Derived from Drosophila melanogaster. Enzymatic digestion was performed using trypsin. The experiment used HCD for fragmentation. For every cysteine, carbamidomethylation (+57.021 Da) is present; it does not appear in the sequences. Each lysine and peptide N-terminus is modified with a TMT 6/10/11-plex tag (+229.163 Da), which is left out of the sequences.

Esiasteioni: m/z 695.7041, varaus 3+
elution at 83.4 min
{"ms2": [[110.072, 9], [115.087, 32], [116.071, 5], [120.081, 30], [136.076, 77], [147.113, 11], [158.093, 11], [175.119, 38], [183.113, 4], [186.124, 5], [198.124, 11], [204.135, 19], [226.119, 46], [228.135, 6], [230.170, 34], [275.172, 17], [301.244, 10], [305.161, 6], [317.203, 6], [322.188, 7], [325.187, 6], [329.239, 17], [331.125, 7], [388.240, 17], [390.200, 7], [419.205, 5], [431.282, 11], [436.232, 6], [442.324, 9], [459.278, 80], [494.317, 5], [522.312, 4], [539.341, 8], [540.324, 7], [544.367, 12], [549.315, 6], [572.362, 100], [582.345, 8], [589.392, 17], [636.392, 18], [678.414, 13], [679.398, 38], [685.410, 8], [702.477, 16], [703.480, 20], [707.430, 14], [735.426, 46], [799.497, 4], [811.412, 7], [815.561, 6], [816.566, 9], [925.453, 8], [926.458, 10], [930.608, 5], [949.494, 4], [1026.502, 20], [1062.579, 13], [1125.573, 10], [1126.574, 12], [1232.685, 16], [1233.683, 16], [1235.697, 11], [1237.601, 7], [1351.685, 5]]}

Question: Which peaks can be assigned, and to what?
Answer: 175.12 y1 | 322.19 y2 | 436.23 y3 | 549.32 y4 | 811.41 y6 | 925.45 y7 | 1026.50 y8 | 1125.57 y9 | 317.20 b1 | 388.24 b2 | 459.28 b3 | 572.36 b4 | 735.43 b5 | 158.09 y1-NH3 | 305.16 y2-NH3 | 419.21 y3-NH3 | 431.28 a3 | 544.37 a4 | 707.43 a5 | 198.12 internal PQ-CO | 226.12 internal PQ | 228.14 internal QV | 325.19 internal PQV | 331.13 internal TND | 120.08 immonium F | 136.08 immonium Y | 230.17 tag ion | 1126.57 y9+i

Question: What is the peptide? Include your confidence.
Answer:
1) SAALYPQVTNDFLNFR (secure)

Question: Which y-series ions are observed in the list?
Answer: y1, y2, y3, y4, y6, y7, y8 and y9.

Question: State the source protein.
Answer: Pyruvate carboxylase (Pcb, Q0E9E2), residues 1027 to 1042; it is shared, with other genes numbering 1.

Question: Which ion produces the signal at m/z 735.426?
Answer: m/z 735.426, ion b5, the first 5 residues (SAALY), charge 1+.

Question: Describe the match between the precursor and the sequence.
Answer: Theoretical m/z 695.7037; mass error +0.5 ppm.